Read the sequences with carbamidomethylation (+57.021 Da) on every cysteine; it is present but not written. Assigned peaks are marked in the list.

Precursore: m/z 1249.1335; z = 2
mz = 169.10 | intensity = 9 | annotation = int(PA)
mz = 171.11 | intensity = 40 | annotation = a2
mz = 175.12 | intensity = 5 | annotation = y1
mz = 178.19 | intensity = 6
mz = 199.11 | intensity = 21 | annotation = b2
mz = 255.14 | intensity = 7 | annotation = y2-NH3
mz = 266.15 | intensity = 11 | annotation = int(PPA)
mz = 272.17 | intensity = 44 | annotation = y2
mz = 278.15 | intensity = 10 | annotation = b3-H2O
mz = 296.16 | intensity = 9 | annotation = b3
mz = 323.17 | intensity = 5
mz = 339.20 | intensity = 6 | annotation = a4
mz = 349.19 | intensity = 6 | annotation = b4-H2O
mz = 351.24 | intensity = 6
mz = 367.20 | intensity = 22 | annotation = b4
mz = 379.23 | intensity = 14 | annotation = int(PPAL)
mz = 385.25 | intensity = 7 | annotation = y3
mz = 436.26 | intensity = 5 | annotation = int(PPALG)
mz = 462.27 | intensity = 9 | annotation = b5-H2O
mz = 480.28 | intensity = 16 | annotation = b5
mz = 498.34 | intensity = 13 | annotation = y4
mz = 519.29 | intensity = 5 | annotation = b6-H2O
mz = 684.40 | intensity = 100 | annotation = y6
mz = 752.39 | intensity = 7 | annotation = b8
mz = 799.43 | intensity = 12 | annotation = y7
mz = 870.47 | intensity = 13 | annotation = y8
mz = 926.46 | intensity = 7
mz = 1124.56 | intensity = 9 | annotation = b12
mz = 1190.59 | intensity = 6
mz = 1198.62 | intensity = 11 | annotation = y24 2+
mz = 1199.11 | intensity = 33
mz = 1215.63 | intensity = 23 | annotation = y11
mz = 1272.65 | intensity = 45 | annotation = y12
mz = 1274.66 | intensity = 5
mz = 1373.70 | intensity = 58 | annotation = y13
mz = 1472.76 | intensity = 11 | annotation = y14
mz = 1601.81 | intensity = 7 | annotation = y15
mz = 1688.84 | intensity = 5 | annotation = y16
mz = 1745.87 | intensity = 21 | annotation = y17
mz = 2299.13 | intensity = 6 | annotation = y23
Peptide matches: {"TPPALGSQGSEVTGPTFADGELIPR": 0.99}
Modified residues: none
Calculated mass: 2496.2496 Da
Bond coverage: 19 of 24
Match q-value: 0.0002
Measured neutral mass: 2496.252 Da
Order not fixed by the main ion series: G6-Q8, P15-F17, G20-E21

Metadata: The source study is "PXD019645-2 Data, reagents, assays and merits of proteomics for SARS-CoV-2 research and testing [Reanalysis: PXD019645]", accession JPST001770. Protease for the digest: trypsin. Instrument of acquisition: Orbitrap Fusion Lumos.